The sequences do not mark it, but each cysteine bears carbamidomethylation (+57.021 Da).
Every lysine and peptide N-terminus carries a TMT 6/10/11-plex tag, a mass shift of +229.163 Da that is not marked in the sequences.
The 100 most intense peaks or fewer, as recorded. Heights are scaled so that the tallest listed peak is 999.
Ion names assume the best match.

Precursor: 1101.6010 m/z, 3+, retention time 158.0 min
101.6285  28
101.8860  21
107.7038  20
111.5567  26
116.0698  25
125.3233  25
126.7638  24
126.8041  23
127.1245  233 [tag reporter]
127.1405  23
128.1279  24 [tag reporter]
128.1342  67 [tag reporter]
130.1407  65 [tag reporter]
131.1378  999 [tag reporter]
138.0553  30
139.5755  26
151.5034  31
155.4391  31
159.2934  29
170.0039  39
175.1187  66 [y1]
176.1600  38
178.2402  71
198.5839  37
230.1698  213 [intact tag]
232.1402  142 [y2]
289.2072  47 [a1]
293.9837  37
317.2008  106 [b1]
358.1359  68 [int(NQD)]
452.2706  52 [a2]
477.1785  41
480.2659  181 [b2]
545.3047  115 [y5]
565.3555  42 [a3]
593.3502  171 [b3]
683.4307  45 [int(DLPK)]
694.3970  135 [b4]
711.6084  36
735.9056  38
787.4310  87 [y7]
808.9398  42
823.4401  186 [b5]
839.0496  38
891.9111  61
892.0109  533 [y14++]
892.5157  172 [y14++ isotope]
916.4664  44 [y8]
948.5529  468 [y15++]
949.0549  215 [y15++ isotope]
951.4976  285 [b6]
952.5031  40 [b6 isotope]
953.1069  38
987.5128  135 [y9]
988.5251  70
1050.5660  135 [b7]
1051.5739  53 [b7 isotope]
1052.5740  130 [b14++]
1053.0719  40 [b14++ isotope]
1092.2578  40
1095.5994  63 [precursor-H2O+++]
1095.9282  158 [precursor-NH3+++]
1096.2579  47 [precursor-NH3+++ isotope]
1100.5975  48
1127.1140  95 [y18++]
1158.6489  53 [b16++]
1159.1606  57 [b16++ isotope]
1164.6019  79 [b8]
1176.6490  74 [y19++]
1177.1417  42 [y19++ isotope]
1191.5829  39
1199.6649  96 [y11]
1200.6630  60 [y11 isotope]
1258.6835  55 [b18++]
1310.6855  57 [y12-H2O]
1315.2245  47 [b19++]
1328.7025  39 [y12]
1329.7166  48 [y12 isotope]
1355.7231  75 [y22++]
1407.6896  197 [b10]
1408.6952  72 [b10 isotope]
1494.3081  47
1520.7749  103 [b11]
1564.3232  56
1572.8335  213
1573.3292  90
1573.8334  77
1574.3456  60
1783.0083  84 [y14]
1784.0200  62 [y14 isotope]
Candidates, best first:
1. SYLTEQVNQDLPKEVLAELEALEGR: 99%
Molecular formula: C140[13C]8H242N34[15N]2O48
Error: +0.0 ppm
Intensity explained: 81%
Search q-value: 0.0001

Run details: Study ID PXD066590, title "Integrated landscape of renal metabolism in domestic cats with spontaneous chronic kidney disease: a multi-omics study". Biological source: Felis catus. Sample conditions: material: kidney medulla. Protease for the digest: trypsin. Mass spectrometer used: Orbitrap Fusion Lumos.